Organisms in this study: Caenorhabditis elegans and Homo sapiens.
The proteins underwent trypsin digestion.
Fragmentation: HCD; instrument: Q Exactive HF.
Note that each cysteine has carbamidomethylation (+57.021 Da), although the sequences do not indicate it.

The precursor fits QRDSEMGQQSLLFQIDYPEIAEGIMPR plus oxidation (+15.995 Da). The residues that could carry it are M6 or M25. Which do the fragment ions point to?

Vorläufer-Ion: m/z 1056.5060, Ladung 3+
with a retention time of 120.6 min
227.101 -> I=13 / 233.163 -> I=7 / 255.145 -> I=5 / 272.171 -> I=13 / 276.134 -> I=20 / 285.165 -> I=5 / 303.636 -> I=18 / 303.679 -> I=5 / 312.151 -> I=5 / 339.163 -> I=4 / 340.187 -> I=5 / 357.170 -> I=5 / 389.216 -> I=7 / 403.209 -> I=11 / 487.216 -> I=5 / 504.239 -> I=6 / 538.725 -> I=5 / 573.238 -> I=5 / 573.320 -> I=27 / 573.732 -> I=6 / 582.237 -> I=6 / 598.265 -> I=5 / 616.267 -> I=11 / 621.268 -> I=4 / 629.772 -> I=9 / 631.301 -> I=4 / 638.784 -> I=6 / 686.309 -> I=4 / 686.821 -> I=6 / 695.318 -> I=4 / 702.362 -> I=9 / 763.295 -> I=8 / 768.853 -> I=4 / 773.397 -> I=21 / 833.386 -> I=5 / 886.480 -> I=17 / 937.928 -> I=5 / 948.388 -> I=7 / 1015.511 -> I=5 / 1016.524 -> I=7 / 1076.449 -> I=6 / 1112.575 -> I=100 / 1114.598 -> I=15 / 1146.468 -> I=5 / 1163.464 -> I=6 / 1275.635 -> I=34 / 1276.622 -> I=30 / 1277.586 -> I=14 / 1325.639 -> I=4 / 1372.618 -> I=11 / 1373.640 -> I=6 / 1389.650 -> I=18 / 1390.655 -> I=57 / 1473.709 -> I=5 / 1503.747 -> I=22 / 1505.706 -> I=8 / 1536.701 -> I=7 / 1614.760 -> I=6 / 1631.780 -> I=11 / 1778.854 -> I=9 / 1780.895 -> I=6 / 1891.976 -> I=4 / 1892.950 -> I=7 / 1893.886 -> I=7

For y10 at 1112.575, y11 at 1275.635 and y12 at 1390.655, M6 gives a match and placement on M25 gives none. The site is M6, and the peptide is written QRDSEM(+15.99)GQQSLLFQIDYPEIAEGIMPR.

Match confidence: 99%
Fragment assignments: 227.101: internal PE; 255.145: y2-17; 272.171: y2; 276.134: internal FQ; 285.165: b2; 340.187: internal PEI; 389.216: internal LFQ; 403.209: y3; 538.725: b9(2+); 573.238: b10-18(2+); 573.320: y5; 573.732: b10-17(2+); 582.237: b10(2+); 598.265: b5-18; 616.267: b5; 629.772: b11-18(2+); 638.784: b11(2+); 686.309: b12-18(2+); 686.821: b12-17(2+); 695.318: b12(2+); 702.362: y6; 763.295: b6; 768.853: b13(2+); 773.397: y7; 886.480: y8; 937.928: b16-18(2+); 948.388: b8; 1015.511: y9; 1076.449: b9; 1112.575: y10; 1146.468: b10-17; 1163.464: b10; 1275.635: y11; 1276.622: y22(2+); 1325.639: b12-64; 1372.618: b12-17; 1373.640: y12-17; 1389.650: b12; 1390.655: y12; 1503.747: y13; 1536.701: b13; 1614.760: y14-17; 1631.780: y14; 1778.854: y15; 1891.976: y16